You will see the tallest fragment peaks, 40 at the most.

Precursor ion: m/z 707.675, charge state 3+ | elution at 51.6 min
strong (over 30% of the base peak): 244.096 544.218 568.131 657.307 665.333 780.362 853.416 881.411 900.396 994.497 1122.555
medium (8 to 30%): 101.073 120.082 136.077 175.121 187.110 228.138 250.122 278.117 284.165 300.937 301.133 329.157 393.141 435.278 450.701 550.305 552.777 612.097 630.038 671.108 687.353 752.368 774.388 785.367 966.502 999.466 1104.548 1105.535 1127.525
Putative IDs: {"HYNEIQDVQLTDDDFLR": "99%"}
Modified residues: none; Bonds covered: 13 of 16; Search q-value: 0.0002; Protein: Ribosome biogenesis GTPase YqeH (yqeH, A0AAW9JXT8); Protein positions: 56-72
Interpreted peaks:
900.396	b7
881.411	y7
994.497	y8
657.307	b5
544.218	b4
780.362	y6
244.096	int. NE
1122.555	y9
665.333	y5
101.073	Q immonium
999.466	b8
1105.535	y9-NH3
120.082	F immonium
278.117	int. YN
785.367	b6
435.278	y3
1127.525	b9
250.122	int. YN-CO
550.305	y4
175.121	y1
450.701	b7++
228.138	int. VQ
301.133	b2
329.157	b5++
1104.548	y9-H2O
552.777	y9-H2O++
136.077	Y immonium

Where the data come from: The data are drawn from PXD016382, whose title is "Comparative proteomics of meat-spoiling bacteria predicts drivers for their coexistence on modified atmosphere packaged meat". Recorded for this sample: material: bacterial cells; medium: meat simulation medium; time: exponential growth phase. Digest: trypsin. Fragmentation: HCD; instrument: Q Exactive HF-X.